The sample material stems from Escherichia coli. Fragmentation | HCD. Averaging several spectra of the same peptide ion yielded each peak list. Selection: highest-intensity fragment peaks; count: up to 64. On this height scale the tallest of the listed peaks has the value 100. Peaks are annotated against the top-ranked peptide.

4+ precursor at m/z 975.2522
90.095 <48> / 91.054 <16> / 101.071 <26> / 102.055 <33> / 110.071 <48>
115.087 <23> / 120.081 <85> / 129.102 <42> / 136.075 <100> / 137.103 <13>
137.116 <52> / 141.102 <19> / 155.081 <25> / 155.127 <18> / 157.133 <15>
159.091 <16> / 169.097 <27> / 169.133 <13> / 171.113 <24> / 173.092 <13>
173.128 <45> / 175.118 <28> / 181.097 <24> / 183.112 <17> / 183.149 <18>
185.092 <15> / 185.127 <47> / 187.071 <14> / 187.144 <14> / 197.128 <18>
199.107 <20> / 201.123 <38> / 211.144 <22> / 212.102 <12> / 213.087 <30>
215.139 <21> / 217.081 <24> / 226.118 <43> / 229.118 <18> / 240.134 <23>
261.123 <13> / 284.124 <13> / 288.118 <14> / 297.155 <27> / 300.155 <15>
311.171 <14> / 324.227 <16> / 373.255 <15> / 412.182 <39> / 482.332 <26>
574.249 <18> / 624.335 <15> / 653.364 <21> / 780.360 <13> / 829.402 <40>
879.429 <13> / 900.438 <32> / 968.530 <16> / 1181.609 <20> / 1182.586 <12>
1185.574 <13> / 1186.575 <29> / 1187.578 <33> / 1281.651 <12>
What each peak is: {"175.118": "y(1) +R", "373.255": "y(3) +VV", "968.530": "y(8)", "1281.651": "y(11) +TPD", "173.092": "b(2) +AT", "155.081": "b(2)-H2O", "284.124": "b(3)-H2O", "297.155": "internal PQA", "300.155": "internal ADL", "324.227": "internal LIP", "412.182": "internal PQAD", "624.335": "internal PQADLV", "101.071": "immonium Q", "102.055": "immonium E", "110.071": "immonium H", "120.081": "immonium F", "136.075": "immonium Y"}
Candidate peptides:
- ATEN[Deamidated]GFKVGTYEELIPQADLVINLTPDKQHSDVVR, probability 50%
- ATENGFKVGTYEELIPQADLVIN[Deamidated]LTPDKQHSDVVR, probability 10%
The site of the modification is ambiguous.